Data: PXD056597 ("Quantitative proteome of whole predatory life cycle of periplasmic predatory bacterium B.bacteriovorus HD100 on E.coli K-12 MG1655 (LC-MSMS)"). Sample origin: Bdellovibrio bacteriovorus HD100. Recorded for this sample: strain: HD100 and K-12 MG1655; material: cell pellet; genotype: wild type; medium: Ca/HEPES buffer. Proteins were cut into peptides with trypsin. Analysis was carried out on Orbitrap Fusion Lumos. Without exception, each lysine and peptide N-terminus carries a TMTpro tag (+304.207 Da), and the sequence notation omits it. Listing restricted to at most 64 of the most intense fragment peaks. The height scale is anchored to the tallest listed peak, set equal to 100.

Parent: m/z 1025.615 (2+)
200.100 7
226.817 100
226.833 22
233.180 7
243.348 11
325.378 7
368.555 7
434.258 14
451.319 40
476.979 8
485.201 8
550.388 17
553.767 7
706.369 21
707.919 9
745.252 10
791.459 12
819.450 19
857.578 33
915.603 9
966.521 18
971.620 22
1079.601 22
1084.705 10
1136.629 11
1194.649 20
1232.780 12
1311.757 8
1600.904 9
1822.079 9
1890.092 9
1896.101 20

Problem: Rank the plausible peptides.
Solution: ENGTIFLGGPPLVK [very high, 99%]

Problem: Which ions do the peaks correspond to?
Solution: 434.258 -> b1, 451.319 -> y1, 550.388 -> y2, 706.369 -> b4, 791.459 -> a5, 819.450 -> b5, 857.578 -> y5, 966.521 -> b6, 971.620 -> y7, 1079.601 -> b7, 1084.705 -> y8, 1136.629 -> b8

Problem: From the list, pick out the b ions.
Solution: b1, b4, b5, b6, b7 and b8.

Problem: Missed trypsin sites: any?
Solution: No site was missed.

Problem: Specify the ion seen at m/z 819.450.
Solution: The peak at m/z 819.450 is assigned to b5, which represents the first 5 residues (ENGTI), charge 1+.